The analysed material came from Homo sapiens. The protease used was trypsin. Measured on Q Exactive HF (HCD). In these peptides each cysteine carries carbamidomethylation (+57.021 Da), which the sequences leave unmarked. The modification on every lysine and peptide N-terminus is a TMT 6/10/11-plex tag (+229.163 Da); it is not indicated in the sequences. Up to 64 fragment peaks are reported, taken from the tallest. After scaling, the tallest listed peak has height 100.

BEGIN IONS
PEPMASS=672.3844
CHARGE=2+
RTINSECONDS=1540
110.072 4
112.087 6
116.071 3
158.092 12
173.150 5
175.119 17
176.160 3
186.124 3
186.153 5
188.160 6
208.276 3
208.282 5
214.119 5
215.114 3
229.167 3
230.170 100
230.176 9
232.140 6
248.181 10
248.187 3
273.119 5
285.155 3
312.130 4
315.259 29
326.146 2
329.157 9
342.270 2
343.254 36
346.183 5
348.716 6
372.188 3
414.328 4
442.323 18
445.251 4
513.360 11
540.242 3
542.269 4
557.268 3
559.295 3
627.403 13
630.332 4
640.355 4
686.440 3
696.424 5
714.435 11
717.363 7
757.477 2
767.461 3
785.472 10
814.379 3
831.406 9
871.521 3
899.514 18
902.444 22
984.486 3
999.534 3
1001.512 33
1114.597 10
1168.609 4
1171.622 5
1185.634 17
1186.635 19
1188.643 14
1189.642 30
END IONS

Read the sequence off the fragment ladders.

Converting the precursor at m/z 672.3844 (2+) to neutral mass gives 1342.754 Da.

Beginning at water plus a proton (19.018), read the y ions from the C-terminus:
y1 175.119: +156.101 = R
y2 232.140: +57.021 = G
y3 346.183: +114.043 = N
y4 445.251: +99.068 = V
y5 559.295: +114.044 = N
y6 630.332: +71.037 = A
y7 717.363: +87.031 = S
y8 831.406: +114.043 = N
y9 902.444: +71.038 = A
y10 1001.512: +99.068 = V
The gap from the last y ion to the whole peptide (MH+) is 342.25, which corresponds to L/I with the terminal +229.16

Series: b; read from: N-terminus; start: a proton (1.007):
b1 343.254: +342.247 = L/I with the terminal +229.16
b2 442.323: +99.069 = V
b3 513.360: +71.037 = A
b4 627.403: +114.043 = N
b5 714.435: +87.032 = S
b6 785.472: +71.037 = A
b7 899.514: +114.042 = N

With a calculated mass of 1342.752 Da, IVANSANVNGR is the matched peptide. Telling L from I takes more than these masses.

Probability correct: 99%
What each peak is: immonium R-NH3 = 112.087, y1-NH3 = 158.092, y1 = 175.119, int NV-CO = 186.124, int NV = 214.119, y2-NH3 = 215.114, cleaved tag = 230.170, y2 = 232.140, int ANS = 273.119, int VAN = 285.155, a1 = 315.259, y3-NH3 = 329.157, b1 = 343.254, y3 = 346.183, int VANS = 372.188, a2 = 414.328, b2 = 442.323, y4 = 445.251, b3 = 513.360, y5-NH3 = 542.269, y5 = 559.295, b4 = 627.403, y6 = 630.332, a5 = 686.440, b5-H2O = 696.424, b5 = 714.435, y7 = 717.363, a6 = 757.477, b6-H2O = 767.461, b6 = 785.472, y8-NH3 = 814.379, y8 = 831.406, a7 = 871.521, b7 = 899.514, y9 = 902.444, y10-NH3 = 984.486, y10 = 1001.512